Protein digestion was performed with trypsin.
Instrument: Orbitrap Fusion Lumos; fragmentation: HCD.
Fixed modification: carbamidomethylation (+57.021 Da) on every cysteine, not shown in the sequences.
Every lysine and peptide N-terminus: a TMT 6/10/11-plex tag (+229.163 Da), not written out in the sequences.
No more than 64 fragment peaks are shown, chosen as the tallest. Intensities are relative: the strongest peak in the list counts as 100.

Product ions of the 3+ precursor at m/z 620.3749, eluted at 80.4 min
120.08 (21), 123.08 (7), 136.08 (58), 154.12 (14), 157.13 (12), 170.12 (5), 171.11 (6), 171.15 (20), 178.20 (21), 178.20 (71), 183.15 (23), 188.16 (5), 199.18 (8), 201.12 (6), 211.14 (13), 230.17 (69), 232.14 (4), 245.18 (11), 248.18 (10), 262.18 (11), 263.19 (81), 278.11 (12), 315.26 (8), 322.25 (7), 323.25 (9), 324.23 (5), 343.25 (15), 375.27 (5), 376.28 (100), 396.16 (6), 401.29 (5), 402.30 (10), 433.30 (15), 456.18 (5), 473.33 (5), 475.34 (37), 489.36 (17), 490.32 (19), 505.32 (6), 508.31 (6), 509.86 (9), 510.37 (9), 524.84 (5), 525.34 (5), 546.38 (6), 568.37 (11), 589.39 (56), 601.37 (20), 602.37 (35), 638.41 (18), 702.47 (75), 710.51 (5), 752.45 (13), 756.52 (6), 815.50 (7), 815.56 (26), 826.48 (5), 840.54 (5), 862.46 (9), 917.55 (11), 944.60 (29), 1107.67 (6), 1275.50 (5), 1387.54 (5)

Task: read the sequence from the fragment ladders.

Precursor neutral mass is 1858.103 Da (m/z 620.3749, charge state 3+).

Beginning at water plus a proton (19.018), read the y ions from the C-terminus:
y1 376.28: +357.26 = K(+229.16)
y2 475.34: +99.06 = V
y3 638.41: +163.07 = Y
y4 752.45: +114.04 = N
Remaining mass between the last y ion and MH+: 1106.66 = a gap of unknown composition

b-ion series, N-terminus onward, starting at 1.007 (a proton):
b1 343.25: +342.24 = L/I with the terminal +229.16
b2 490.32: +147.07 = F
b3 589.39: +99.07 = V
b4 702.47: +113.08 = L/I
b5 815.56: +113.09 = L/I
b6 944.60: +129.04 = E
b7 1107.67: +163.07 = Y

Peptide: LFVLLEYNYVK | calculated mass: 1858.101 Da. The ladders do not distinguish L from I.

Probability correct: 0.99
Marked peaks:
immonium F: 120.08
immonium Y: 136.08
cleaved tag: 230.17
internal-YN: 278.11
a1: 315.26
b1: 343.25
y1: 376.28
y2: 475.34
b2: 490.32
b3: 589.39
y3: 638.41
b4: 702.47
y4: 752.45
b5: 815.56
b6: 944.60
b7: 1107.67